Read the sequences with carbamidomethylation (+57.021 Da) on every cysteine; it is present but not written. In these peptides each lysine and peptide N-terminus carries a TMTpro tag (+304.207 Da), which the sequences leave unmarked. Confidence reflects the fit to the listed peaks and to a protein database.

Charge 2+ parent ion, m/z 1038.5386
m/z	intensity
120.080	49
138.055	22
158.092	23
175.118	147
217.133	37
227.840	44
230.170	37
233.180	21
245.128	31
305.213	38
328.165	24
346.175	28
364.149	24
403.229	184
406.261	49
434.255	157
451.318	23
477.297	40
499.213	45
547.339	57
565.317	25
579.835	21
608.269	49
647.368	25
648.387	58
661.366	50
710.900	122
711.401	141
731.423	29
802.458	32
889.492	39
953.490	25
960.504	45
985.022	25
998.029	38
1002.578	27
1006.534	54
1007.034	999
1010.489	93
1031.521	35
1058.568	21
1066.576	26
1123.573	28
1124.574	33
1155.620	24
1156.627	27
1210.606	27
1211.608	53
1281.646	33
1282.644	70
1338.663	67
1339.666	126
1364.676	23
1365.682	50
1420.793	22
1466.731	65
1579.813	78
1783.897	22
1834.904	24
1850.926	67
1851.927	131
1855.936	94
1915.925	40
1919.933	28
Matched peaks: 175.12 y1; 403.23 y3; 1010.49 y8; 1123.57 y9; 1210.61 y10; 1281.65 y11; 434.26 b1; 547.34 b2; 648.39 b3; 953.49 b6; 1066.58 b7; 158.09 y1-NH3; 1364.68 y12-CH4SO; 731.42 b4-CH4SO; 802.46 b5-CH4SO; 889.49 b6-CH4SO; 1002.58 b7-CH4SO; 406.26 a1; 1006.53 precursor-CH4SO++; 328.17 int PFT-H2O; 346.18 int PFT; 364.15 int TFD; 608.27 int PFTFD; 120.08 imm F; 305.21 cleaved tag; 1124.57 y9 isotope
Likeliest peptide: ELTM[+15.9949]ASLPFTFDVER
P(correct): 0.99
Molecular formula: C87[13C]7H147N19[15N]2O29S
Calculated mass: 2075.0570 Da
Explained intensity: 32%

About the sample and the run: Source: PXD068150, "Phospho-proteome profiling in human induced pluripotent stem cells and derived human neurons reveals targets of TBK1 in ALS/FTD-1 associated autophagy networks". The sample was sourced from Homo sapiens. Sample details: method: TMTpro 18-plex, Orbitrap HCD MS2. Protease used: trypsin. Fragmentation was carried out by HCD.